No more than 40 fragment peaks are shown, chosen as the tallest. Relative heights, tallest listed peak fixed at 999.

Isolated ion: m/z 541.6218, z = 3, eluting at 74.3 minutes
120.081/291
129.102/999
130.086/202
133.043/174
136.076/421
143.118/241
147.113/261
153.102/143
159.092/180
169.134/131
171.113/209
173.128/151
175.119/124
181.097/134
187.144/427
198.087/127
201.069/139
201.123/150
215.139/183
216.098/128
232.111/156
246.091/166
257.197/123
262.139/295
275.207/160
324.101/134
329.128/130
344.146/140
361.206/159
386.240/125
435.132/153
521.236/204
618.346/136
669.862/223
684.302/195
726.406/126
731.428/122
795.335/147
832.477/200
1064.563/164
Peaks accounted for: {"y1": 147.11, "y2": 275.21, "y5": 618.35, "y6": 731.43, "y7": 832.48, "y9": 1064.56, "b2": 246.09, "y1-H2O": 129.10, "y1-NH3": 130.09, "y2-H2O": 257.20, "b3-H2O": 329.13}
Proposed peptide: MNTIVTMTLDDLKK
Conf.: 0.99
Error: +1.0 ppm
Matched intensity: 33%
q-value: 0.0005
Observed mass: 1621.844 Da

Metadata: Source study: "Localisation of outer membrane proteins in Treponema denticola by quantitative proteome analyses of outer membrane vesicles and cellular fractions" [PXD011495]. organism=Treponema denticola ATCC 35405. Sample conditions: strain: ATCC 35405. Proteins were proteolysed with trypsin. The peptides were measured on Q Exactive.